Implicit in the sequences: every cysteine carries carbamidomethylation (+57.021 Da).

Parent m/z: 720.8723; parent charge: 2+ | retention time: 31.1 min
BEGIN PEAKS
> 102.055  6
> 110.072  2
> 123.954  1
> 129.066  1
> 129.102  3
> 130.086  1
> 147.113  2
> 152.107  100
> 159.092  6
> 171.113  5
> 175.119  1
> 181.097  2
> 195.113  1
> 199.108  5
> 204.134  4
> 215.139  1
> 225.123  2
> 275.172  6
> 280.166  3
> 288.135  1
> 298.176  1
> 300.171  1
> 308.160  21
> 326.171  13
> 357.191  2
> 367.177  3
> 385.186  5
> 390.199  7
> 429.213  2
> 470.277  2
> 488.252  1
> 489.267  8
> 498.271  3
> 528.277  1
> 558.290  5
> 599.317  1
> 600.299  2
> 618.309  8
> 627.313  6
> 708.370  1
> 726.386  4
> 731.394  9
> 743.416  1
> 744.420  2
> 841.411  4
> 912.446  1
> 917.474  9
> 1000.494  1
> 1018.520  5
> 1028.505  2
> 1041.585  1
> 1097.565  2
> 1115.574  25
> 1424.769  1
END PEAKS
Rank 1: EK(+68.03)PTWLEVDAGK (near certain)
Mods: crotonylation on K2
Molecular formula: C66H101N15O21
Monoisotopic mass: 1439.7296 Da
Mass error: +0.3 ppm
Share of listed intensity explained: 58%
Source protein: Small ribosomal subunit protein uS4 (rpsD, P0A7W0)
Protein positions: 166-177
Species: Escherichia coli
Assignments: 147.113 = y1 | 204.134 = y2 | 275.172 = y3 | 390.199 = y4 | 489.267 = y5 | 618.309 = y6 | 731.394 = y7 | 917.474 = y8 | 1018.520 = y9 | 1115.574 = y10 | 558.290 = y10++ | 326.171 = b2 | 129.102 = y1-H2O | 130.086 = y1-NH3 | 600.299 = y6-H2O | 357.191 = y7-H2O++ | 1097.565 = y10-H2O | 308.160 = b2-H2O | 102.055 = a1 | 298.176 = a2 | 129.066 = int. AG | 171.113 = int. PT-CO | 181.097 = int. PT-H2O | 199.108 = int. PT | 288.135 = int. TW | 300.171 = int. WL | 367.177 = int. PTW-H2O | 385.186 = int. PTW | 429.213 = int. WLE | 498.271 = int. PTWL | 627.313 = int. PTWLE | 726.386 = int. PTWLEV | 159.092 = Imm-W

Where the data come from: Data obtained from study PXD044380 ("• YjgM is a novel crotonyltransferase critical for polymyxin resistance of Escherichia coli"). Source species: Escherichia coli. The sample: material: whole-cell protein; genotype: wild type; extract: crotonyl-lysine peptide enrichment. The sample was digested using trypsin. Instrument: Q Exactive, HCD.